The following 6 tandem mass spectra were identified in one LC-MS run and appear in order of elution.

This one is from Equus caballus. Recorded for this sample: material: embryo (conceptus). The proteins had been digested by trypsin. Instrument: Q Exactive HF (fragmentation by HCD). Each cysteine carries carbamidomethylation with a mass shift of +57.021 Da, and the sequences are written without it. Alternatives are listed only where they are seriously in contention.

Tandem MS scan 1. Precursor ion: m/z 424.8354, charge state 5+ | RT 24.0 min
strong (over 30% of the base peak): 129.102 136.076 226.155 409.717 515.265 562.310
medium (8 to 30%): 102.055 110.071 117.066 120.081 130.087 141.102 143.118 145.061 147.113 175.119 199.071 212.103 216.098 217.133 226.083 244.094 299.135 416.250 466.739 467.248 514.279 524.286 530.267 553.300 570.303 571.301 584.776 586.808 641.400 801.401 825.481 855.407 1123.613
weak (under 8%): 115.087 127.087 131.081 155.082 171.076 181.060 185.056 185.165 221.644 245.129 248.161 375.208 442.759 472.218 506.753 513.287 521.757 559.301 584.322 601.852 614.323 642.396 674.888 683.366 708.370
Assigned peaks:
117.07 → a2
120.08 → immonium F
129.10 → y1-H2O
130.09 → y1-NH3
145.06 → b2
147.11 → y1
212.10 → PGG internal
248.16 → y2
299.14 → PGGS internal
375.21 → y12+++
416.25 → y4
524.29 → PKPGGS internal
553.30 → y12-H2O++
562.31 → y12++
584.32 → y18+++
614.32 → b6
641.40 → y6
674.89 → y14++
825.48 → y8
1123.61 → y12
Hits:
1. SGPKPFSAPKPGGSPSPKPATK | 90%

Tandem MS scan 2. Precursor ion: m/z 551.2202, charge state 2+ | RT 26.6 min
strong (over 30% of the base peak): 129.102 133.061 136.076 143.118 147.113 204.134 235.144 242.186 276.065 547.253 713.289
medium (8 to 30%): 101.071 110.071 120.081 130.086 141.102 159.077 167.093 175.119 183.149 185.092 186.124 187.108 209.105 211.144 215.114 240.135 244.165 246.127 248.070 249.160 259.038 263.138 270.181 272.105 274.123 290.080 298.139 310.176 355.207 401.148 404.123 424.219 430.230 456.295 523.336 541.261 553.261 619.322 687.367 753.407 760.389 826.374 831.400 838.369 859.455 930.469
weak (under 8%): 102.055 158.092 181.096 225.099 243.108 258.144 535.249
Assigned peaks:
102.06 → immonium E
129.10 → y1-H2O
130.09 → y1-NH3
136.08 → immonium Y
147.11 → y1
248.07 → a2
276.07 → b2
310.18 → y2
404.12 → CEN internal
424.22 → y3
535.25 → y4-H2O
553.26 → y4
713.29 → y5
826.37 → y6
Hits:
1. DCICENYK | 99%

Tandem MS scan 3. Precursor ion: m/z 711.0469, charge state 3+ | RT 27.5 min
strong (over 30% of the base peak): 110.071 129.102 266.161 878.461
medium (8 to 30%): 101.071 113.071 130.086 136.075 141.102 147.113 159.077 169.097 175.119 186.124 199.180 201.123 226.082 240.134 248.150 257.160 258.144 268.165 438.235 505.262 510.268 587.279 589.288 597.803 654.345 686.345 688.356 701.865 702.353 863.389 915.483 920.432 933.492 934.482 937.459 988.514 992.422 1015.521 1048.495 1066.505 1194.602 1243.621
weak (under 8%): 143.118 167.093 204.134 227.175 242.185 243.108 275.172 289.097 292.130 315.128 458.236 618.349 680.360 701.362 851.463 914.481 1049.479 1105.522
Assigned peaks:
101.07 → immonium Q
110.07 → immonium H
129.10 → y1-H2O
130.09 → y1-NH3
136.08 → immonium Y
147.11 → y1
248.15 → b2-H2O
258.14 → y2-H2O
266.16 → b2
268.17 → PAV internal
505.26 → y4
510.27 → PAVNQ internal
618.35 → y5
878.46 → y7
933.49 → y16++
1015.52 → y8
1243.62 → y10
Hits:
1. HKPAVNQIEVHPYLTQEK | 85%
2. other | 15%

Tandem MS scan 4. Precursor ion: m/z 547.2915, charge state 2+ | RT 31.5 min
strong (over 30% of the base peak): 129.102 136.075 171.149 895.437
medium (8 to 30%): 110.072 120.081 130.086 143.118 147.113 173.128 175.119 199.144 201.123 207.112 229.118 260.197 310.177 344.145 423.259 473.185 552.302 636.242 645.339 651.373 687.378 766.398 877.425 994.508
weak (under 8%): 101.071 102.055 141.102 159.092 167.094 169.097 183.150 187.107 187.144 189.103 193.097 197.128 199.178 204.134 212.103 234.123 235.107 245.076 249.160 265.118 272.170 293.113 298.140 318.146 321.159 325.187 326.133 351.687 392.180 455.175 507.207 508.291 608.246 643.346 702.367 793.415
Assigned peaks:
102.06 → immonium E
129.10 → y1-H2O
130.09 → y1-NH3
136.08 → immonium Y
147.11 → y1
171.15 → a2
199.14 → b2
201.12 → VE-CO internal
229.12 → VE internal
245.08 → ED internal
260.20 → y2
265.12 → EY-CO internal
293.11 → EY internal
310.18 → b3-H2O
326.13 → VED-H2O internal
344.15 → VED internal
392.18 → VEY internal
423.26 → y3
473.19 → EDVE internal
507.21 → DVEY internal
552.30 → y4
651.37 → y5
766.40 → y6
877.43 → y7-H2O
895.44 → y7
994.51 → y8
Hits:
1. VVEDVEYLK | 99%

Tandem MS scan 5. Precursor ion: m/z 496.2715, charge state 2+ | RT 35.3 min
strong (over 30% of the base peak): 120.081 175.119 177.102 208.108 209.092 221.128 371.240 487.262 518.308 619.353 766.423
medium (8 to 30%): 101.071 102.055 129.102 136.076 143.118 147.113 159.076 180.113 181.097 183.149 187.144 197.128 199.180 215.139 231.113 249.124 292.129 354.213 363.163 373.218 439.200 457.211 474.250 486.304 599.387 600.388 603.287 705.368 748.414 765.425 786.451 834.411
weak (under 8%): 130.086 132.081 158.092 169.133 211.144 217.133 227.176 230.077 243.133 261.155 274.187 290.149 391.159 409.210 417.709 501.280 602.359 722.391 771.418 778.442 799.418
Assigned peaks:
101.07 → a1
120.08 → immonium F
158.09 → y1-NH3
169.13 → PV-CO internal
175.12 → y1
197.13 → PV internal
208.11 → b2-H2O
209.09 → b2-NH3
221.13 → FT-CO internal
231.11 → FT-H2O internal
249.12 → FT internal
274.19 → y2
354.21 → y3-NH3
371.24 → y3
457.21 → b4-NH3
487.26 → p-H2O++
501.28 → y4-NH3
518.31 → y4
603.29 → b5-H2O
619.35 → y5
748.41 → y6-H2O
766.42 → y6
799.42 → b7-H2O
Hits:
1. QPFTFPVR | 99%

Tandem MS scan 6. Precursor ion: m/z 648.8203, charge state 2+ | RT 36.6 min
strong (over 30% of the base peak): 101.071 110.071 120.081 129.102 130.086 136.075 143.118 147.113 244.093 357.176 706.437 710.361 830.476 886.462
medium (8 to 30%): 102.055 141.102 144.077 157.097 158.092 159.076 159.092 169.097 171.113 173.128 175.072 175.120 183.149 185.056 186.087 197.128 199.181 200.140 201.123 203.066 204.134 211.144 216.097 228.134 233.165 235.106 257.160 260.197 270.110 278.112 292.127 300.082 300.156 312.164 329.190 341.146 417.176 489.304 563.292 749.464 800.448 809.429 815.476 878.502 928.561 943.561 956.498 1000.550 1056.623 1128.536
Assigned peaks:
102.06 → immonium E
129.10 → y1-H2O
130.09 → y1-NH3
136.08 → immonium Y
147.11 → y1
175.07 → a2
185.06 → b2-H2O
203.07 → b2
260.20 → y2
300.08 → b3-H2O
749.46 → y6
878.50 → y7
Hits:
1. DSDTEVYNIIK | 99%